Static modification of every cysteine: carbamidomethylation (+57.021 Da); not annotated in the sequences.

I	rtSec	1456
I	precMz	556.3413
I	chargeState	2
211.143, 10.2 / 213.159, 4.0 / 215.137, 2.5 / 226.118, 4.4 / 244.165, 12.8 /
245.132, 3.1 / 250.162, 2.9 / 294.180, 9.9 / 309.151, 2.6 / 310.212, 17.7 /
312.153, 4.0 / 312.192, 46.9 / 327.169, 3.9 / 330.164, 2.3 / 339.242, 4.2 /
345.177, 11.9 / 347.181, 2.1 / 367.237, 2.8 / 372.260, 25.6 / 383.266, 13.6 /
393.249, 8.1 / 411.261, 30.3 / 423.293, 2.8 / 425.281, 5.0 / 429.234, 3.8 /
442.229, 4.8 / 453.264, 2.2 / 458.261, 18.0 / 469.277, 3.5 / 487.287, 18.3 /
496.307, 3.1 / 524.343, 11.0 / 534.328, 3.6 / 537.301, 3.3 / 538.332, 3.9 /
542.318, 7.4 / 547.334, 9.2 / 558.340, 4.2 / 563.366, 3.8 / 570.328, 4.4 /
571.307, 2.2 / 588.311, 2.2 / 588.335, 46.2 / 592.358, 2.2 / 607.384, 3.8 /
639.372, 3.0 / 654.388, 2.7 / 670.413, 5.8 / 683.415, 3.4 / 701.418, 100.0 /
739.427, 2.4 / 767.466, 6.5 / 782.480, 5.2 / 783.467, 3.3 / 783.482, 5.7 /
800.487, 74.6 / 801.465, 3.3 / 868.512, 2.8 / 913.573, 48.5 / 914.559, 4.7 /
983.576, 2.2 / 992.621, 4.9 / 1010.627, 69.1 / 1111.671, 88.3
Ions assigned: y6+ = 701.42; precursor+ = 1111.67; y7+ = 800.49; y9+ = 1010.63; y8+ = 913.57; b3+ = 312.19; y5+ = 588.34; b4+ = 411.26; y3+ = 372.26; y4+ = 487.29; int. LTDK = 458.26; int. PLV = 310.21; a4+ = 383.27; y2+ = 244.17; int. TDK = 345.18; b5+ = 524.34; int. PL = 211.14; b3-H2O+ = 294.18; precursor-H2O++ = 547.33; b4-H2O+ = 393.25; y7-H2O+ = 782.48; y9-H2O+ = 992.62; int. TDKP = 442.23; y5-H2O+ = 570.33; int. LTD-H2O = 312.15; int. LV = 213.16; b6-H2O+ = 607.38; int. VLTD = 429.23; y4-H2O+ = 469.28; y7-NH3+ = 783.47; int. PLVLTD = 639.37; b8+ = 868.51; int. PLVL = 423.29; int. LT = 215.14; int. LTD = 330.16; y5-NH3+ = 571.31
Best hit: TPLVLTDKPK [99%]
PTMs: none; Chemical formula: C51H90N12O15; Monoisotopic mass: 1110.6649 Da; Explained intensity: 88%; Bonds covered: 8 of 9; Protein: Parvulin-like PPIase (CCNA_01971, A0A0H3C975); Taxon: Caulobacter vibrioides; Neutral mass: 1110.668 Da; Order not fixed by the main ion series: P9-K10

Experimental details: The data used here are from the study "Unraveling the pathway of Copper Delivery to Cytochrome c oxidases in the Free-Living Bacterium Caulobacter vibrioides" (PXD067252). The sample was obtained from Caulobacter vibrioides NA1000. Conditions of this sample: strain: NA1000; material: whole cells. The peptides come from proteins digested with trypsin. Instrument for these spectra: timsTOF Pro.